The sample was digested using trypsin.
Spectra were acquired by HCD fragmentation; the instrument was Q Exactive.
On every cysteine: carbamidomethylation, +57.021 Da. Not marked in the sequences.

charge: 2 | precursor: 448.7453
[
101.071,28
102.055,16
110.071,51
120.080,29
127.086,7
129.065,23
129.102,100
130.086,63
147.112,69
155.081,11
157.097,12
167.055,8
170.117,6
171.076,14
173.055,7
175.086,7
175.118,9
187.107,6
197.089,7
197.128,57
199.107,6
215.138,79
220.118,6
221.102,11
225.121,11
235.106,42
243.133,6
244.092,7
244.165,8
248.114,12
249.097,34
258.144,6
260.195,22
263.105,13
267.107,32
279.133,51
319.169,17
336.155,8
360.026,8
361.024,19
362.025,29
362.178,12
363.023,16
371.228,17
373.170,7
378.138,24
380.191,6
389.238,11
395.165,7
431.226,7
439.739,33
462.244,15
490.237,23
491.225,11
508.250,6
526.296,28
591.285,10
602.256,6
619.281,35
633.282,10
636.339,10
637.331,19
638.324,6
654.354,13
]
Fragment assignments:
147.112  y1 +K
260.195  y2 +L
389.238  y3 +E
526.296  y4 +H
654.354  y5 +Q
243.133  b2 +EI
508.250  b4 +QH
129.102  y1-H2O
130.086  y1-NH3
371.228  y3-H2O
636.339  y5-H2O
637.331  y5-NH3
319.169  y5-NH3 2+
225.121  b2-H2O
490.237  b4-H2O
491.225  b4-NH3
619.281  b5-H2O
102.055  a1
215.138  a2
439.739  prec-H2O 2+
249.097  internal HE-H2O
267.107  internal HE
362.178  internal HEL-H2O
380.191  internal HEL
395.165  internal QHE
101.071  imm(Q)
110.071  imm(H)
Top candidate: EIQHELK, probability 0.99
Chemical formula: C39H65N11O13 | Precursor error: -0.3 ppm | Explained intensity: 59% | Bonds covered: 5 of 6 | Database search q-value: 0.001 | Residues whose order the peaks leave open: E1-I2